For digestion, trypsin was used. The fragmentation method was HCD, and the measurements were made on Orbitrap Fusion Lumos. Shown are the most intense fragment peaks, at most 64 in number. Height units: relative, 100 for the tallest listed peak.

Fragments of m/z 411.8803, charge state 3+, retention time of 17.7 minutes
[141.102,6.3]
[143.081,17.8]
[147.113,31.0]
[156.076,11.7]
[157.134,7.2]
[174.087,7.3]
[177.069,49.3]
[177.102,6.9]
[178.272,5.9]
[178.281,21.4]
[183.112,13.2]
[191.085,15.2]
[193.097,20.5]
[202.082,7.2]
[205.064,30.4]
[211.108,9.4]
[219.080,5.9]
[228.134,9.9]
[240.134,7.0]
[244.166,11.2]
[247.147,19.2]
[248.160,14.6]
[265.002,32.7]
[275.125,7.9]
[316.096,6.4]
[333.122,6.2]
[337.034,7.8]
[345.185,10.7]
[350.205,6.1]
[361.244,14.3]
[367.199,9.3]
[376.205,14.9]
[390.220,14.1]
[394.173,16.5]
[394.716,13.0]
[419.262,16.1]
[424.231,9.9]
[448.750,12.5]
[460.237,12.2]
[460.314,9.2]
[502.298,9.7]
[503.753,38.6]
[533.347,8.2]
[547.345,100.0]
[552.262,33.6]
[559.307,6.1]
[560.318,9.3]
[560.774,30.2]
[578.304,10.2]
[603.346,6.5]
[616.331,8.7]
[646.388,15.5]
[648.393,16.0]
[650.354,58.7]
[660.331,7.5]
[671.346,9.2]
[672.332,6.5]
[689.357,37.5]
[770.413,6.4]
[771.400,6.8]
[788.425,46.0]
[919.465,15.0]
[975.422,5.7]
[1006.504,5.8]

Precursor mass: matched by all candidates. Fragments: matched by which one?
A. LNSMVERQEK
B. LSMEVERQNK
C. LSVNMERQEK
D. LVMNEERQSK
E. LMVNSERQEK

Answer: A
A count of matched b and y ions gives 12 for A, 2 for B, 5 for C, 2 for D and 5 for E.

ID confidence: 0.99
Fragment ions: 788.425 is y6, 503.753 is y8²⁺, 689.357 is y5, 552.262 is y9-NH3²⁺, 147.113 is y1, 560.774 is y9²⁺, 919.465 is y7, 394.716 is y6²⁺, 460.237 is y7²⁺, 345.185 is y5²⁺, 228.134 is b2, 211.108 is b2-NH3, 560.318 is y4, 671.346 is y5-H2O, 771.400 is y6-NH3, 672.332 is y5-NH3, 770.413 is y6-H2O, 333.122 is int(NSM), 1006.504 is y8